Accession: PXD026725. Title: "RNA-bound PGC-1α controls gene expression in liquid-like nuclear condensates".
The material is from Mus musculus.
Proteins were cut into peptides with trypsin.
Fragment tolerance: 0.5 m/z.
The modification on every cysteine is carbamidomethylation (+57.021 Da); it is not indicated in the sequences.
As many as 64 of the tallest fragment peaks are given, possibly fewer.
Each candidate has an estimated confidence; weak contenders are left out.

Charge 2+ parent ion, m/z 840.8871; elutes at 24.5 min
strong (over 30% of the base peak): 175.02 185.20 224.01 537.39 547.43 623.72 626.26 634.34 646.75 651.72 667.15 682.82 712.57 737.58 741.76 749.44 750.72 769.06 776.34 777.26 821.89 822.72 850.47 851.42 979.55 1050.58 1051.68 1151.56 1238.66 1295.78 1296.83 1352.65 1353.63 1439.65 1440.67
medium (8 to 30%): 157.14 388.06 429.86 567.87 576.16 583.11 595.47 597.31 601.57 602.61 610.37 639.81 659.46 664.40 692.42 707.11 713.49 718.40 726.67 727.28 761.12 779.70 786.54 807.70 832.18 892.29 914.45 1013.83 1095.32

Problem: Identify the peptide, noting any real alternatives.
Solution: GSPSGGSTAETSDTASIR
Assignment confidence: 99%

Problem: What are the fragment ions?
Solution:
769.06: y16 2+
547.43: y5
1050.58: y10
1352.65: y14
979.55: y9
1439.65: y15
850.47: y8
749.44: y7
1151.56: y11
1295.78: y13
1238.66: y12
1296.83: y13 M+1
1440.67: y15 M+1
851.42: y8 M+1
1051.68: y10 M+1
1353.63: y14 M+1
157.14: y1-H2O
914.45: b11-H2O
832.18: prec-H2O 2+

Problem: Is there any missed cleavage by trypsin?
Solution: No missed cleavages.

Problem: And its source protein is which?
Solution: NHS-like protein 3 (Nhsl3, A2A7S8), residues 401 to 418.

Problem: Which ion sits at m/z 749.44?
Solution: The ion y7 gives the peak at m/z 749.44; it corresponds to the last 7 residues (SDTASIR), charge 1+.